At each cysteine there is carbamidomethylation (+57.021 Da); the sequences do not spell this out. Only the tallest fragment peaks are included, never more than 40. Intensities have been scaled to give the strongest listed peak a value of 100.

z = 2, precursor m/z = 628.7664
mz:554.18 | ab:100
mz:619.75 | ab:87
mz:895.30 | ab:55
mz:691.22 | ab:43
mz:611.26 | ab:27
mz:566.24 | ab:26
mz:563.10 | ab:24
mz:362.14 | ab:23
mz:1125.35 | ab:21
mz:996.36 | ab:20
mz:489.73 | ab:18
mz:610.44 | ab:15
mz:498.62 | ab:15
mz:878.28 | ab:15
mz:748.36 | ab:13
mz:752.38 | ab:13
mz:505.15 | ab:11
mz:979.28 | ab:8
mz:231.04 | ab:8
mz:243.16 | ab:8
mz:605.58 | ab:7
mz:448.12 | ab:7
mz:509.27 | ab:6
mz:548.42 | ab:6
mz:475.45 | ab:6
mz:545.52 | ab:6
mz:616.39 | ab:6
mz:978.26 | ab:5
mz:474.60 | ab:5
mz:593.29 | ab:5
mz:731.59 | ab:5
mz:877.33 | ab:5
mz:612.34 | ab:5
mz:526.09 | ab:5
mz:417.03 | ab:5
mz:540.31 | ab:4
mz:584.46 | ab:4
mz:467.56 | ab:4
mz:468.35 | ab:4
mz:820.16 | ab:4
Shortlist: {"M(+15.99)QDNWGFTEL": "very strong, 99%"}
Modified residues: oxidation on M1
Chemical formula: C55H77N13O19S
Calculated monoisotopic mass: 1255.5179 Da
Precursor error: +0.2 ppm
Backbone bonds with an ion: 6 of 9
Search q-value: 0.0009
Protein: Bacterioferritin BfrA (bfr, P9WPQ9)
Residues: 31-40
Species: Mycobacterium tuberculosis
Measured neutral mass: 1255.518 Da
Cleavage: one end was not made by the enzyme
Stretches of unproven order: M1-N4
Peak labels: y2-H2O 243.16, y3 362.14, b4 505.15, y4 509.27, y5 566.24, prec-H2O(2+) 619.75, b5 691.22, b6 748.36, y6 752.38, b7-H2O 877.33, b7-NH3 878.28, b7 895.30, b8-H2O 978.26, b8-NH3 979.28, b8 996.36, b9 1125.35

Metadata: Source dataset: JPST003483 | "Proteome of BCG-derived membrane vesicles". The sample material stems from Mycobacterium tuberculosis variant bovis BCG. The sample: strain: BCG; material: membrane vesicles; extract: SDS-PAGE in-gel tryptic digest. The digestion used trypsin. Recorded on LTQ Orbitrap Velos Pro. Fragments were measured at unit resolution, so match them within 0.5 m/z.